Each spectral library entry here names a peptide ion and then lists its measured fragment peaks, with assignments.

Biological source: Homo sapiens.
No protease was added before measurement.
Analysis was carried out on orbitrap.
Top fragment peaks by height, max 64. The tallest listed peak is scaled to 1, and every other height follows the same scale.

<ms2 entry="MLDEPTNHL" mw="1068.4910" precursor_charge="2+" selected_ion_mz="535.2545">
<ions>
<peak mz="74.061" intensity="0.021" ann="imm. T"/>
<peak mz="84.045" intensity="0.046" ann="imm. E-H2O"/>
<peak mz="84.081" intensity="0.077"/>
<peak mz="86.097" intensity="0.403" ann="imm. L/I"/>
<peak mz="102.056" intensity="0.032" ann="imm. E"/>
<peak mz="104.053" intensity="0.403" ann="imm. M"/>
<peak mz="110.072" intensity="0.243" ann="imm. H"/>
<peak mz="118.087" intensity="0.027"/>
<peak mz="120.081" intensity="0.038"/>
<peak mz="129.103" intensity="0.097"/>
<peak mz="136.076" intensity="0.070"/>
<peak mz="143.119" intensity="0.021"/>
<peak mz="157.134" intensity="0.313"/>
<peak mz="172.116" intensity="0.365"/>
<peak mz="173.129" intensity="0.021"/>
<peak mz="185.129" intensity="0.092"/>
<peak mz="201.125" intensity="0.044" ann="int LD-CO"/>
<peak mz="217.138" intensity="1.000" ann="a2"/>
<peak mz="223.156" intensity="0.068"/>
<peak mz="224.114" intensity="0.021" ann="int NH-CO"/>
<peak mz="229.119" intensity="0.080" ann="int LD"/>
<peak mz="245.078" intensity="0.052" ann="int DE"/>
<peak mz="245.133" intensity="0.140" ann="b2"/>
<peak mz="251.152" intensity="0.076" ann="y2-H2O"/>
<peak mz="252.110" intensity="0.035" ann="int NH"/>
<peak mz="267.111" intensity="0.027"/>
<peak mz="269.162" intensity="0.218" ann="y2"/>
<peak mz="295.141" intensity="0.028" ann="int PTN-H2O"/>
<peak mz="313.152" intensity="0.038" ann="int PTN"/>
<peak mz="349.152" intensity="0.034"/>
<peak mz="358.161" intensity="0.022" ann="int LDE"/>
<peak mz="360.160" intensity="0.135" ann="b3"/>
<peak mz="366.177" intensity="0.039" ann="y3-NH3"/>
<peak mz="383.205" intensity="0.076" ann="y3"/>
<peak mz="384.188" intensity="0.071"/>
<peak mz="397.209" intensity="0.020"/>
<peak mz="422.215" intensity="0.058"/>
<peak mz="450.210" intensity="0.073" ann="int PTNH"/>
<peak mz="468.220" intensity="0.034"/>
<peak mz="484.251" intensity="0.038" ann="y4"/>
<peak mz="561.250" intensity="0.025"/>
<peak mz="563.297" intensity="0.050" ann="y5-H2O"/>
<peak mz="564.274" intensity="0.060" ann="y5-NH3"/>
<peak mz="579.257" intensity="0.022"/>
<peak mz="581.304" intensity="0.477" ann="y5"/>
<peak mz="609.314" intensity="0.022"/>
<peak mz="619.287" intensity="0.023"/>
<peak mz="629.344" intensity="0.026"/>
<peak mz="637.293" intensity="0.023"/>
<peak mz="666.281" intensity="0.044"/>
<peak mz="675.307" intensity="0.038"/>
<peak mz="692.336" intensity="0.131" ann="y6-H2O"/>
<peak mz="694.280" intensity="0.068"/>
<peak mz="710.350" intensity="0.039" ann="y6"/>
<peak mz="739.283" intensity="0.021"/>
<peak mz="755.377" intensity="0.020"/>
<peak mz="767.337" intensity="0.022"/>
<peak mz="807.369" intensity="0.048" ann="y7-H2O"/>
<peak mz="808.336" intensity="0.050"/>
<peak mz="818.446" intensity="0.043"/>
<peak mz="825.378" intensity="0.195" ann="y7"/>
<peak mz="884.414" intensity="0.023"/>
<peak mz="931.530" intensity="0.024"/>
<peak mz="938.466" intensity="0.034" ann="y8"/>
</ions>
</ms2>
Chance of being right: 99%

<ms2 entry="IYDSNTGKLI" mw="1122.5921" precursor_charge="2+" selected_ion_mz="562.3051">
<ions>
<peak mz="84.081" intensity="0.065" ann="imm. K-NH3"/>
<peak mz="86.097" intensity="1.000" ann="imm. L/I"/>
<peak mz="98.061" intensity="0.010"/>
<peak mz="110.072" intensity="0.050"/>
<peak mz="120.082" intensity="0.041"/>
<peak mz="126.056" intensity="0.014"/>
<peak mz="129.103" intensity="0.225"/>
<peak mz="132.103" intensity="0.040" ann="y1"/>
<peak mz="136.076" intensity="0.646" ann="imm. Y"/>
<peak mz="154.050" intensity="0.022"/>
<peak mz="157.135" intensity="0.013"/>
<peak mz="160.341" intensity="0.011"/>
<peak mz="163.121" intensity="0.013"/>
<peak mz="171.077" intensity="0.022"/>
<peak mz="186.125" intensity="0.081" ann="int GK"/>
<peak mz="202.083" intensity="0.016" ann="int SN"/>
<peak mz="207.113" intensity="0.015"/>
<peak mz="213.104" intensity="0.064"/>
<peak mz="216.099" intensity="0.016" ann="int NT"/>
<peak mz="220.145" intensity="0.132"/>
<peak mz="245.188" intensity="0.047" ann="y2"/>
<peak mz="249.161" intensity="0.576" ann="a2"/>
<peak mz="267.284" intensity="0.014"/>
<peak mz="277.157" intensity="0.115" ann="b2"/>
<peak mz="279.099" intensity="0.050" ann="int YD"/>
<peak mz="287.172" intensity="0.081" ann="int TGK"/>
<peak mz="303.131" intensity="0.029" ann="int SNT"/>
<peak mz="314.701" intensity="0.015"/>
<peak mz="366.129" intensity="0.025" ann="int YDS"/>
<peak mz="373.283" intensity="0.028" ann="y3"/>
<peak mz="384.192" intensity="0.025"/>
<peak mz="392.185" intensity="0.035" ann="b3"/>
<peak mz="400.146" intensity="0.027"/>
<peak mz="400.256" intensity="0.052" ann="int TGKL"/>
<peak mz="400.711" intensity="0.035"/>
<peak mz="418.156" intensity="0.086" ann="int DSNT"/>
<peak mz="430.303" intensity="0.063" ann="y4"/>
<peak mz="440.722" intensity="0.038"/>
<peak mz="457.170" intensity="0.063"/>
<peak mz="471.219" intensity="0.025"/>
<peak mz="475.178" intensity="0.038"/>
<peak mz="480.674" intensity="0.021"/>
<peak mz="484.222" intensity="0.022"/>
<peak mz="514.293" intensity="0.034"/>
<peak mz="531.352" intensity="0.020" ann="y5"/>
<peak mz="548.307" intensity="0.034"/>
<peak mz="583.321" intensity="0.019"/>
<peak mz="601.335" intensity="0.055"/>
<peak mz="603.280" intensity="0.041"/>
<peak mz="645.398" intensity="0.022" ann="y6"/>
<peak mz="678.324" intensity="0.052"/>
<peak mz="680.333" intensity="0.025"/>
<peak mz="688.370" intensity="0.029"/>
<peak mz="698.345" intensity="0.066"/>
<peak mz="716.359" intensity="0.189"/>
<peak mz="732.430" intensity="0.090" ann="y7"/>
<peak mz="766.337" intensity="0.033"/>
<peak mz="829.443" intensity="0.044" ann="y8-H2O"/>
<peak mz="847.449" intensity="0.163" ann="y8"/>
<peak mz="851.433" intensity="0.026" ann="a8"/>
<peak mz="861.415" intensity="0.040" ann="b8-H2O"/>
<peak mz="879.430" intensity="0.083" ann="b8"/>
<peak mz="992.509" intensity="0.032" ann="b9"/>
<peak mz="1010.519" intensity="0.091" ann="y9"/>
</ions>
</ms2>
Chance of being right: 99%

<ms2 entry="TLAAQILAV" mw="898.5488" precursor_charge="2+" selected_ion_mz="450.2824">
<ions>
<peak mz="70.066" intensity="0.104"/>
<peak mz="72.082" intensity="0.427" ann="imm. V"/>
<peak mz="80.050" intensity="0.037"/>
<peak mz="84.045" intensity="0.041" ann="imm. Q-NH3"/>
<peak mz="84.082" intensity="0.076"/>
<peak mz="86.097" intensity="1.000" ann="imm. L/I"/>
<peak mz="87.045" intensity="0.054"/>
<peak mz="89.060" intensity="0.077"/>
<peak mz="101.072" intensity="0.089" ann="imm. Q"/>
<peak mz="102.056" intensity="0.041"/>
<peak mz="103.040" intensity="0.063"/>
<peak mz="113.061" intensity="0.051"/>
<peak mz="113.661" intensity="0.031"/>
<peak mz="118.087" intensity="0.498" ann="y1"/>
<peak mz="119.116" intensity="0.037"/>
<peak mz="120.081" intensity="0.088"/>
<peak mz="121.318" intensity="0.042"/>
<peak mz="129.102" intensity="0.062"/>
<peak mz="133.087" intensity="0.071"/>
<peak mz="136.076" intensity="0.057"/>
<peak mz="143.081" intensity="0.040" ann="int AA"/>
<peak mz="143.119" intensity="0.123"/>
<peak mz="157.133" intensity="0.054" ann="int LA-CO"/>
<peak mz="185.129" intensity="0.079" ann="int LA"/>
<peak mz="187.145" intensity="0.354" ann="a2"/>
<peak mz="189.124" intensity="0.374" ann="y2"/>
<peak mz="199.182" intensity="0.084" ann="int IL-CO"/>
<peak mz="200.105" intensity="0.077" ann="int AQ"/>
<peak mz="204.051" intensity="0.041"/>
<peak mz="212.924" intensity="0.239"/>
<peak mz="215.140" intensity="0.194" ann="b2"/>
<peak mz="227.175" intensity="0.046" ann="int IL"/>
<peak mz="271.143" intensity="0.126" ann="int AAQ"/>
<peak mz="286.177" intensity="0.098" ann="b3"/>
<peak mz="339.205" intensity="0.113" ann="b4-H2O"/>
<peak mz="346.014" intensity="0.079"/>
<peak mz="351.916" intensity="0.126"/>
<peak mz="357.214" intensity="0.115" ann="b4"/>
<peak mz="362.027" intensity="0.152"/>
<peak mz="384.227" intensity="0.068" ann="int LAAQ"/>
<peak mz="402.960" intensity="0.067"/>
<peak mz="432.250" intensity="0.057"/>
<peak mz="434.916" intensity="0.060"/>
<peak mz="467.261" intensity="0.131" ann="b5-H2O"/>
<peak mz="467.842" intensity="0.119"/>
<peak mz="485.274" intensity="0.211" ann="b5"/>
<peak mz="580.349" intensity="0.142" ann="b6-H2O"/>
<peak mz="598.358" intensity="0.125" ann="b6"/>
<peak mz="727.041" intensity="0.161"/>
</ions>
</ms2>
Chance of being right: 99%